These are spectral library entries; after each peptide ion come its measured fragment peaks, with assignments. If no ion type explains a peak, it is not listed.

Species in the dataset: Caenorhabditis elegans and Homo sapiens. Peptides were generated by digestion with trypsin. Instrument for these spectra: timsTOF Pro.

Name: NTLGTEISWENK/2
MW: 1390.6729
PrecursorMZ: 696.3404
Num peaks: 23
311.174 7 b3-H2O
329.185 5 b3
469.237 5 b5-H2O
576.278 12 y4
580.276 4 y10-NH3++
588.800 4 y10++
598.286 6 b6-H2O
616.299 11 b6
663.313 42 y5
687.840 15 precursor-NH3++
712.365 6 b7-NH3
759.380 4 y6-NH3
776.396 22 y6
905.430 18 y7
988.472 6 y8-H2O
1006.471 4 y8
1045.484 6 y9-H2O
1063.501 100 y9
1158.560 6 y10-H2O
1176.575 13 y10
1259.609 8 y11-H2O
1277.629 5 y11
1391.689 52 precursor
Match confidence: confident, 99%

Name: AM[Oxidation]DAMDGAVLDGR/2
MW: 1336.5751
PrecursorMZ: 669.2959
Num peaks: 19
334.107 22 b3
347.174 8 y3
405.144 20 b4
460.247 28 y4
472.184 3 b5-CH4SO
536.183 12 b5
559.318 24 y5
637.294 27 precursor-CH4SO++
687.376 63 y7
708.227 6 b7
779.267 11 b8
802.403 100 y8
860.333 6 b9-H2O
878.340 5 b9
933.446 63 y9
1004.469 28 y10
1119.505 49 y11
1266.552 8 y12
1337.586 72 precursor
Match confidence: confident, 99%

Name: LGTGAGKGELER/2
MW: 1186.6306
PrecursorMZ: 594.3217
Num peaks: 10
500.272 1 y10-H2O++
603.311 4 y5
731.405 1 y6
771.398 1 b9
788.425 7 y7
916.488 6 y9
1017.533 7 y10
1056.546 2 y11-H2O
1074.544 17 y11
1187.636 100 precursor
Match confidence: confident, 99%